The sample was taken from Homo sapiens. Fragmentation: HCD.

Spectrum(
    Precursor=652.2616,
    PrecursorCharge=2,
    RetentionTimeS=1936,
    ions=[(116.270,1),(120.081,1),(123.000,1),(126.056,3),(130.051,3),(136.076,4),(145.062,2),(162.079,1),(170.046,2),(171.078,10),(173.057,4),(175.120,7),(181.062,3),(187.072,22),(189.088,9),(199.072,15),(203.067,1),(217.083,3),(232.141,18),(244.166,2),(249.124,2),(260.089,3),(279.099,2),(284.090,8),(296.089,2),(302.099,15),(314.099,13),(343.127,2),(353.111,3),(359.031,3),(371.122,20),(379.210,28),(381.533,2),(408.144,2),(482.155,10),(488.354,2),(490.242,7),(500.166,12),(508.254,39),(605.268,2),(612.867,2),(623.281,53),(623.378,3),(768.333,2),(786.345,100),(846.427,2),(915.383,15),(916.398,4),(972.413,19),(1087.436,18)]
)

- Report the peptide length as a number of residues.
  A total of 11 residues.

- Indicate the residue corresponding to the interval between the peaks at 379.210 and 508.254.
  Between the peaks lies a gap of 129.044, matching glutamate (E), for which the residue mass is 129.043.

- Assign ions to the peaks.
  175.120 y1 +R, 232.141 y2 +G, 379.210 y3 +F, 508.254 y4 +E, 623.281 y5 +D, 786.345 y6 +Y, 915.383 y7 +E, 972.413 y8 +G, 1087.436 y9 +D, 217.083 b2 +ES, 490.242 y4-H2O, 605.268 y5-H2O, 768.333 y6-H2O, 199.072 b2-H2O, 314.099 b3-H2O, 371.122 b4-H2O, 500.166 b5-H2O, 189.088 a2, 145.062 int(DG-CO), 173.057 int(DG), 187.072 int(GE), 203.067 int(SD), 260.089 int(SDG), 279.099 int(YD), 284.090 int(DGE-H2O), 302.099 int(DGE), 408.144 int(EYD), 120.081 F immonium, 136.076 Y immonium

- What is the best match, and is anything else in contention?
  ESDGEYDEFGR (99%)

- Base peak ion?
  m/z 786.345: y6, the last 6 residues (YDEFGR), charge 1+.

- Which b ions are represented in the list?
  b2.